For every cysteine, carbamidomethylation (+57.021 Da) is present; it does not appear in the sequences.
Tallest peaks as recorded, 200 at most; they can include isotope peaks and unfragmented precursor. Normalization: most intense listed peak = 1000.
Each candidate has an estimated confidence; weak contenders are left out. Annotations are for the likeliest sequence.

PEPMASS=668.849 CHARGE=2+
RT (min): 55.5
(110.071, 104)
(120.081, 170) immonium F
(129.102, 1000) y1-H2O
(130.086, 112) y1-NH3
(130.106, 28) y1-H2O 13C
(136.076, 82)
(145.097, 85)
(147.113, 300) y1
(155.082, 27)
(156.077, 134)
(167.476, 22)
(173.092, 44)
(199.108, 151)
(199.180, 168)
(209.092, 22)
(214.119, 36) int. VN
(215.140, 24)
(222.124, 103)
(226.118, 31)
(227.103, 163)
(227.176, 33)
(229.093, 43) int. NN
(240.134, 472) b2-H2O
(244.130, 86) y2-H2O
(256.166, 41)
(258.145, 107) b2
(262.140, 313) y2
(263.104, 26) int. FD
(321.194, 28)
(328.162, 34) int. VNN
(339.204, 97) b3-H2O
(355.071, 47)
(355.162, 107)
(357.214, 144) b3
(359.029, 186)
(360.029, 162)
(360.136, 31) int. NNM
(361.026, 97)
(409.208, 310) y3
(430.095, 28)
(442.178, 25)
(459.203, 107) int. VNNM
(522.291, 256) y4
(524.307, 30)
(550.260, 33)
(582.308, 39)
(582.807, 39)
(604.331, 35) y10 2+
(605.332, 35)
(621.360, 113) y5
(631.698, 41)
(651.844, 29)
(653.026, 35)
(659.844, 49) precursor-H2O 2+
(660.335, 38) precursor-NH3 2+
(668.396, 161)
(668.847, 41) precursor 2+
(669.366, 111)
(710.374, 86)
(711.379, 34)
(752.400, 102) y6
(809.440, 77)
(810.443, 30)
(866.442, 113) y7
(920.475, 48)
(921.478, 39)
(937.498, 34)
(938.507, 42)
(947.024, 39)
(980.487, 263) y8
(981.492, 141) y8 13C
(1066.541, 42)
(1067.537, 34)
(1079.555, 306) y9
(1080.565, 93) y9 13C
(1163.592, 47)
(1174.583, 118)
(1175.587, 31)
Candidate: EKVNNMVLFDK [99%]
Modified residues: none; Theoretical neutral mass: 1335.6857 Da

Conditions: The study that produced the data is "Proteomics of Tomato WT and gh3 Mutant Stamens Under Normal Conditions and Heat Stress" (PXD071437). The sample analysed here came from Solanum lycopersicum. Experimental condition: strain: Micro-Tom; material: stamens from 10 mm floral buds. Protease used: trypsin. Mass spectrometer: Q Exactive.